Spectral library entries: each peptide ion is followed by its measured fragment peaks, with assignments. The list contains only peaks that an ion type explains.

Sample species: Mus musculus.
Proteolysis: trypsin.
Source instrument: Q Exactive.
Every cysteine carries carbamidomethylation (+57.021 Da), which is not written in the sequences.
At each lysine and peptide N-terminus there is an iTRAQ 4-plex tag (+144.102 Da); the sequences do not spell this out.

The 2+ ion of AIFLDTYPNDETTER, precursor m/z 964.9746
120.081	103	Imm-F
136.076	210	Imm-Y
145.108	498	tag ion
158.093	86	y1-NH3
175.119	670	y1
188.150	349	a1
212.103	234	internal-PN
216.145	999	b1
217.082	118	internal-DT
301.236	285	a2
327.130	266	internal-PND
329.230	814	b2
448.302	394	a3
456.172	141	internal-PNDE
476.297	688	b3
506.258	275	y4
635.300	493	y5
704.411	412	b5
961.425	605	y8
1124.494	114	y9
1125.500	114	y9 isotope
1225.529	318	y10
1340.565	205	y11
1341.569	219	y11 isotope
1453.641	141	y12
Confidence: firm, 99%

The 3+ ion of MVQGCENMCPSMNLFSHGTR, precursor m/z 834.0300
104.053	268	Imm-M
110.071	215	Imm-H
120.081	89	Imm-F
133.043	612	Imm-C(cam)
145.109	308	tag ion
157.097	159	internal-PS-CO
167.081	134	internal-PS-H2O
175.119	261	y1
185.092	144	internal-PS
195.087	117	internal-HG
218.059	122	internal-GC
225.098	143	internal-SH
228.134	94	internal-VQ
246.090	160	internal-NM
248.154	140	a1
258.090	134	internal-CP
276.149	408	b1
327.112	103	internal-CPS-H2O
333.188	273	y3
345.122	165	internal-CPS
347.223	104	a2
375.219	481	b2
430.175	180	internal-PSMN
453.220	114	y4-NH3
470.247	254	y4
475.282	160	a3
503.276	912	b3
540.252	115	y5-NH3
543.262	122	internal-PSMNL
557.279	364	y5
560.298	489	b4
692.333	295	a5
704.348	497	y6
720.329	406	b5
817.432	260	y7
849.372	493	b6
914.451	114	y8-NH3
931.476	401	y8
935.420	122	a7
946.391	123	b7-NH3
963.414	988	b7
1062.514	238	y9
1094.455	222	b8
1149.547	287	y10
1228.597	136	y11-H2O
1229.581	133	y11-NH3
1246.598	999	y11
1406.637	95	y12
Confidence: firm, 99%

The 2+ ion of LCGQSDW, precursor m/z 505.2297
101.071	52	Imm-Q
145.108	487	tag ion
159.092	999	Imm-W
175.072	41	internal-SD-CO
186.087	49	internal-GQ
187.087	76	y1-H2O
203.066	90	internal-SD
205.097	792	y1
230.198	220	a1
258.193	383	b1
302.113	114	y2-H2O
320.124	208	y2
346.118	99	internal-CGQ
390.229	113	a2
418.224	357	b2
475.245	444	b3
575.309	263	a4
603.304	610	b4
662.342	95	a5
672.326	172	b5-H2O
673.315	42	b5-NH3
690.336	156	b5
787.353	74	b6-H2O
788.338	96	b6-NH3
805.363	587	b6
Confidence: firm, 99%